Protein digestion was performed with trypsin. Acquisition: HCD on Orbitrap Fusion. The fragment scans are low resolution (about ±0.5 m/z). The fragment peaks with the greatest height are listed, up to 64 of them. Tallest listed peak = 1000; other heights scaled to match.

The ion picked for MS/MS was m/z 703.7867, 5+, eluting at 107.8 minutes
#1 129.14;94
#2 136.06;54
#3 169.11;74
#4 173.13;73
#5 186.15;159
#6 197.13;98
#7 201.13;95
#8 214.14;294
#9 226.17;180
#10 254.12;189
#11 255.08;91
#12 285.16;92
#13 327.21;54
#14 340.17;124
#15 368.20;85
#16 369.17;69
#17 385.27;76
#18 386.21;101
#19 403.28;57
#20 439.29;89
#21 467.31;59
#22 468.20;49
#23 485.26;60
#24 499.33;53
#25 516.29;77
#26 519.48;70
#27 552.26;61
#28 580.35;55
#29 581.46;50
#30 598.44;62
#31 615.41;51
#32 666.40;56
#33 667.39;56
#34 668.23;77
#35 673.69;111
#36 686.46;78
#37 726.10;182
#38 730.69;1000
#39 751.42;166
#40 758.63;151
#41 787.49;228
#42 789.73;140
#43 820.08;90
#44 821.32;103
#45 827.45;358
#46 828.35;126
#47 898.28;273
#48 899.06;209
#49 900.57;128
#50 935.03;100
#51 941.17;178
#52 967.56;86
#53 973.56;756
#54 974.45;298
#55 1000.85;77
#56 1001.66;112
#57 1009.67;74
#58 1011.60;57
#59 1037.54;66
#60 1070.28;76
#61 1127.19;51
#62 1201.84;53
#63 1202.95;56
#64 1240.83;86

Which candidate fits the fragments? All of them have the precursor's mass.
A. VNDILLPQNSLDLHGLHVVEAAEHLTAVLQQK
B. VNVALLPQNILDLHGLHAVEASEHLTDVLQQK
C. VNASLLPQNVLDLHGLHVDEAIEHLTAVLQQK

Option C. Ion types: b and y; matched: 12 for A, 9 for B and 21 for C.

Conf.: near certain, 99%
Fragment assignments: 403.28 y3; 516.29 y4; 615.41 y5; 686.46 y6; 787.49 y7; 900.57 y8; 1037.54 y9; 751.42 y20(3+); 789.73 y21(3+); 827.45 y22(3+); 898.28 y24(3+); 941.17 y25(3+); 973.56 y26(3+); 214.14 b2; 285.16 b3; 485.26 b5; 129.14 y1-18; 386.21 y3-17; 499.33 y4-17; 197.13 b2-17; 467.31 b5-18; 580.35 b6-18; 1009.67 b19-18(2+); 186.15 a2